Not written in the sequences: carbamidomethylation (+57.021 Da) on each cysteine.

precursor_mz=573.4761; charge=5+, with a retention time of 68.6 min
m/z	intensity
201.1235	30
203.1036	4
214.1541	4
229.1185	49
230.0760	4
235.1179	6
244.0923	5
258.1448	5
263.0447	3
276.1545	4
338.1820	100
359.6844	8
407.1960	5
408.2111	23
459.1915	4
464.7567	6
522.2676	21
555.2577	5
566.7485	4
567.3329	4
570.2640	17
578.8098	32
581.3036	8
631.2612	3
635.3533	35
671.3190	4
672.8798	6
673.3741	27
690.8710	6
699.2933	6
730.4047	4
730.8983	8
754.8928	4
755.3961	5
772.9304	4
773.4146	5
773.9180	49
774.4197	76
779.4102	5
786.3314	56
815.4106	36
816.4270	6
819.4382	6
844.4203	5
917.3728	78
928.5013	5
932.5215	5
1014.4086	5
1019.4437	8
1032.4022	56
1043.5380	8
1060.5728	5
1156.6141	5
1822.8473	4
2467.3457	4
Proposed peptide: GMMTTVHSYTNDQQILDLPHKDYR
Match confidence: 0.90
PTMs: none
Monoisotopic mass: 2862.3429 Da
Matched intensity: 34%
Backbone bonds with an ion: 8 of 23
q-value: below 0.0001
Organism: Bacillus subtilis
Matched peaks:
y2+	338.1820
y5++	359.6844
internal KDY	407.1960
y6++	408.2111
y7++	464.7567
y8++	522.2676
y9++	578.8098
y4+	581.3036
y10++	635.3533
y11-NH3++	690.8710
y12-NH3++	754.8928
y12-NH3++ 13C	755.3961
y6+	815.4106
y7+	928.5013
y8+	1043.5380
y9+	1156.6141

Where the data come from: Organisms in this study: Escherichia coli and Bacillus subtilis subsp. subtilis 6051-HGW. Digestion enzyme: trypsin. Instrument: Q Exactive Plus, HCD.